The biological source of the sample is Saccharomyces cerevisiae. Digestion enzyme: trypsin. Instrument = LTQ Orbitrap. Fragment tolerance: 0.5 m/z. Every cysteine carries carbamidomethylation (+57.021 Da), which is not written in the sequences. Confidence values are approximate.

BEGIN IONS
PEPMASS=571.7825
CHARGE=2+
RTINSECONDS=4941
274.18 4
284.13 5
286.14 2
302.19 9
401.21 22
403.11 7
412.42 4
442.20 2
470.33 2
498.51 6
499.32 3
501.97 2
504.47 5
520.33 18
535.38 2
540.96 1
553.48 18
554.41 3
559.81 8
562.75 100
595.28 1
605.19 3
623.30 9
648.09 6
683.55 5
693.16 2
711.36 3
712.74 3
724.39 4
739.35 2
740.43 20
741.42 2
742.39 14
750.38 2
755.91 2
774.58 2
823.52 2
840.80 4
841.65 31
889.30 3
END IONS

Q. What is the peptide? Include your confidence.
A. DWTGYLPER(+6.02)
Match probability: 99%
Other possibilities: none found

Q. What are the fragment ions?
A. y4+ = 520.33, y5+ = 683.55, y6+ = 740.43, y7+ = 841.65, b2+ = 302.19, b3+ = 403.11, b5+ = 623.30, y7-H2O+ = 823.52, b2-H2O+ = 284.13, b4-H2O+ = 442.20, a2+ = 274.18, parent-H2O++ = 562.75, y6+ isotope = 741.42

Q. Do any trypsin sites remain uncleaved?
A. Missed cleavages: none.

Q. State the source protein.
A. Histidine--tRNA ligase, mitochondrial (HTS1, P07263), residues 438 to 446.